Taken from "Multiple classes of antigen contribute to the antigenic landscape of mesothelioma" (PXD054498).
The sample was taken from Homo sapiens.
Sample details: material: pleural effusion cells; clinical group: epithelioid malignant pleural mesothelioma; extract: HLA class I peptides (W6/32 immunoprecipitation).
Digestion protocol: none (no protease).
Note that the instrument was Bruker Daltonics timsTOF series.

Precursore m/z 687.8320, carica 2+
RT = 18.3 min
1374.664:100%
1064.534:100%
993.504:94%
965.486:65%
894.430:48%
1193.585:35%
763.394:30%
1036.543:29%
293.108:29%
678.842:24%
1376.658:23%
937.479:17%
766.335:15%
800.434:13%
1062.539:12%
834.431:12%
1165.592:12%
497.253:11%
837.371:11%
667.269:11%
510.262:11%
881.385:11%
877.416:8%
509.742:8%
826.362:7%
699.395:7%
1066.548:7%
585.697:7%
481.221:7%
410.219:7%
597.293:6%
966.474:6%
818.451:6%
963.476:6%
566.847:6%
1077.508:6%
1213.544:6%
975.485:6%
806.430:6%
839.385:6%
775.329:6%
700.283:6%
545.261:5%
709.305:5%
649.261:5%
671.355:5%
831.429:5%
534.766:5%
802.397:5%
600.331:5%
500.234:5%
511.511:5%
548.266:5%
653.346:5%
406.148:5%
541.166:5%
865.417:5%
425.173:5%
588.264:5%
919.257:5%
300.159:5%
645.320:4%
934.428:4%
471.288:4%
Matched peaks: precursor at 1374.66 | b9 at 1064.53 | b8 at 993.50 | b7 at 894.43 | b10 at 1193.59 | b6 at 763.39 | a9 at 1036.54 | y2-H2O at 293.11 | a10 at 1165.59 | b8++ at 497.25 | b7-NH3 at 877.42 | y4 at 481.22 | b10++ at 597.29 | b8-H2O at 975.49 | y6 at 775.33 | b5 at 600.33 | b4 at 471.29
Possible peptides:
* KVKDEYMVAEY 99%
Precursor error: -3.1 ppm
Backbone bonds with an ion: 7 of 10
Protein: Zinc finger protein 148 (ZNF148, Q9UQR1)
Location: 354-364